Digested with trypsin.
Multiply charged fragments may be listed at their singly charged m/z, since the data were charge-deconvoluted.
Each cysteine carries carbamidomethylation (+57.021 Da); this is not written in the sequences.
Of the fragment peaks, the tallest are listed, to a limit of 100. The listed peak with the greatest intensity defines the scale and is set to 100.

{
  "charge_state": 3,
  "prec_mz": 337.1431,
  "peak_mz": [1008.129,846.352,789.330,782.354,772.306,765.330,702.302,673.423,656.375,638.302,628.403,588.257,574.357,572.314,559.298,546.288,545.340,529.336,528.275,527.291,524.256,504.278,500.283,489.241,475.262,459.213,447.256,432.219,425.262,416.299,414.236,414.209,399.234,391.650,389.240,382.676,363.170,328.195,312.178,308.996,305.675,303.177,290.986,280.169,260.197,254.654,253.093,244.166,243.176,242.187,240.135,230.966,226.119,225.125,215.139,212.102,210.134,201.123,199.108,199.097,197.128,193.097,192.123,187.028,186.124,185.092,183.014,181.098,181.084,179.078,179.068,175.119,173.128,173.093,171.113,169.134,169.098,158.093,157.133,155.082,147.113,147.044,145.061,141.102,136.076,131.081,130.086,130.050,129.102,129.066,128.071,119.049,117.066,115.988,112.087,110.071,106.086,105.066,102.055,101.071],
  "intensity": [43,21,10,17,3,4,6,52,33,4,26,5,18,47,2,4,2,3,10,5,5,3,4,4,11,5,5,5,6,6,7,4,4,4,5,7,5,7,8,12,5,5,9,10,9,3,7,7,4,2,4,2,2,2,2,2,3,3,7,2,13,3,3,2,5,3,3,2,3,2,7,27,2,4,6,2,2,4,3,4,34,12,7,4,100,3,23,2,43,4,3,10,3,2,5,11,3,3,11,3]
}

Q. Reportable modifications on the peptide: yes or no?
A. Yep: oxidation on M6.

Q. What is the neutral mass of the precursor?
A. Mass (neutral) 1008.407 Da, computed as (m/z − 1.00728) × 3.

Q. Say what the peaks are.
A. y(1) +R (175.119); y(2) +H (312.178); y(3) +M[+15.9949] (459.213); y(4) +E (588.257); y(5) +N (702.302); y(6) +S (789.330); y(7) +G (846.352); y(1)-NH3 (158.093); y(4)-CH4SO (524.256); y(5)-CH4SO (638.302); y(6)-NH3 (772.306); y(7)-CH4SO (782.354); a(2) (193.097); imm. E (102.055); imm. H (110.071); imm. R-NH3 (112.087); imm. Y (136.076)

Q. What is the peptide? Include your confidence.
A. YGSNEM[+15.9949]HR, probability 0.99

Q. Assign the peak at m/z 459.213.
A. The identity of the m/z 459.213 peak is y(3): the last 3 residues (MHR), charge 1+.

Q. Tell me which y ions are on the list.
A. y1, y2, y3, y4, y5, y6 and y7.